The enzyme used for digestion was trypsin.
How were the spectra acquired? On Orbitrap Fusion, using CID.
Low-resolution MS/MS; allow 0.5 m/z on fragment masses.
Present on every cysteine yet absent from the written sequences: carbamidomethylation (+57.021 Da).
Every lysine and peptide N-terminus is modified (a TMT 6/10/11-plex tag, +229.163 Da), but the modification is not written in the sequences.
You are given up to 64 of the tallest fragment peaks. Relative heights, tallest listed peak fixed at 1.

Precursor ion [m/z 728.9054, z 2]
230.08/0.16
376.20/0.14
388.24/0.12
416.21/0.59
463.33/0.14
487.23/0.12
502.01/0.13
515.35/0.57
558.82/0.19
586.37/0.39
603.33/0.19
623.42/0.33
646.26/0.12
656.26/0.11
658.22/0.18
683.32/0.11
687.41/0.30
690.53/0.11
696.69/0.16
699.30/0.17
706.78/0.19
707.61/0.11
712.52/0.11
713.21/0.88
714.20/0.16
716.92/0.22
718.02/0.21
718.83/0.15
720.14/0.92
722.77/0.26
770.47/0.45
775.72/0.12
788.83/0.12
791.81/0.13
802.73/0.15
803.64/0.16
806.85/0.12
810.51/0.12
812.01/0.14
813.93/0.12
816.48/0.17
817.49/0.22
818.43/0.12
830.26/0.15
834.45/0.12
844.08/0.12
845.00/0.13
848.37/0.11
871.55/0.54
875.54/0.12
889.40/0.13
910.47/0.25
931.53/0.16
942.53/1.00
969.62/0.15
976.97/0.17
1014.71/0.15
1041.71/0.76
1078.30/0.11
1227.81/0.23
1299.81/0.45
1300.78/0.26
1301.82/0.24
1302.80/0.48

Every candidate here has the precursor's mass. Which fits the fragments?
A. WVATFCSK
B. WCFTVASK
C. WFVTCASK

Answer: A

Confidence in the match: 99%
Fragment ions: y1 = 376.20, a1 = 388.24, b1 = 416.21, y2 = 463.33, b2 = 515.35, b3 = 586.37, y3 = 623.42, b4 = 687.41, precursor-H2O^2+ = 720.14, y4 = 770.47, b5-H2O = 816.48, b5 = 834.45, y5 = 871.55, y6 = 942.53, y7 = 1041.71